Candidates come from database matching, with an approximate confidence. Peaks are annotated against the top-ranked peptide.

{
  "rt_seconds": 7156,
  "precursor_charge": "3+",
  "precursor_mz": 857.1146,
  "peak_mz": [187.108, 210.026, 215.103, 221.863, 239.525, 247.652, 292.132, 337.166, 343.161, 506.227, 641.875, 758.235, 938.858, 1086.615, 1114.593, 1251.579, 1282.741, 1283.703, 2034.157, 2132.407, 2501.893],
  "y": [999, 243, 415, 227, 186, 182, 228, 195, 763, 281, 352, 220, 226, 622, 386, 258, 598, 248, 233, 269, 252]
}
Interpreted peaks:
y10	1086.615
y12	1282.741
y12^2	641.875
b2	215.103
b3	343.161
b4	506.227
a2	187.108
int. QY	292.132
Leading candidate: DVQYLNAHGTSTPVGDLNEVKAIK
P(correct): 60%
Lower-ranked matches: none in contention
Precursor neutral mass: 2568.322 Da

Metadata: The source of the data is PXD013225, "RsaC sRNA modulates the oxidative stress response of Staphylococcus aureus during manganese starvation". Species of origin: Staphylococcus aureus. Recorded for this sample: material: cytoplasmic proteins; method: label-free nanoLC-MS/MS. The peptides come from proteins digested with trypsin.